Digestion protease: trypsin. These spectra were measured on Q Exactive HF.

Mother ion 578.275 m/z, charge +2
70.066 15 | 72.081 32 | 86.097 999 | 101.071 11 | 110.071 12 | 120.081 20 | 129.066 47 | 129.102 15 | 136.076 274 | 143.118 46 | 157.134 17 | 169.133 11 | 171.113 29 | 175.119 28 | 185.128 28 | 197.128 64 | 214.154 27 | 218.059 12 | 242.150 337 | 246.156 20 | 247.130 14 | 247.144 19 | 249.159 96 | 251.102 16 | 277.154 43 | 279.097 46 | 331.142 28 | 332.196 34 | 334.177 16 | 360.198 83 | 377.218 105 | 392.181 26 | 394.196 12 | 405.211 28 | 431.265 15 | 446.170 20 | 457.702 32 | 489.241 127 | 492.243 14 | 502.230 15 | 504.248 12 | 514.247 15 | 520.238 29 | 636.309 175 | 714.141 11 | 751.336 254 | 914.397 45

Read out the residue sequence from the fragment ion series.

Precursor: m/z 578.275; charge: 2+; neutral mass: 1154.535 Da.

The y series is read from the C-terminus and starts from water plus a proton (19.018):
y1 175.119: +156.101 = R
y2 246.156: +71.037 = A
y3 360.198: +114.042 = N
y4 489.241: +129.043 = E
y5 636.309: +147.068 = F
y6 751.336: +115.027 = D
y7 914.397: +163.061 = Y
Delta (MH+ - last y): 241.15 = possibly L/I + Q

b ions in order from the N-terminus, measured from a proton (1.007):
b? 129.066: +128.059 = possibly Q, or A + G
b? 242.150: +113.084 = L/I
b? 405.211: +163.061 = Y
b? 520.238: +115.027 = D

These singly charged ions give only part of the sequence: [gap 128.059]LYDFENAR. L is written for L/I.

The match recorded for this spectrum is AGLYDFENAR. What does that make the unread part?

AG accounts for the 128.059 gap (calc. 128.059).
Total: 1154.536 Da calculated, 1154.535 Da from the precursor.

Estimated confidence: 0.99
Assignments:
175.12	y1
246.16	y2
360.20	y3
489.24	y4
636.31	y5
751.34	y6
914.40	y7
457.70	y7++
514.25	y8++
129.07	b2
242.15	b3
405.21	b4
520.24	b5
502.23	b5-H2O
101.07	a2
214.15	a3
377.22	a4
492.24	a5
143.12	int. GL-CO
171.11	int. GL
249.16	int. LY-CO
251.10	int. YD-CO
277.15	int. LY
279.10	int. YD
334.18	int. GLY
392.18	int. LYD
86.10	imm. L/I
120.08	imm. F
136.08	imm. Y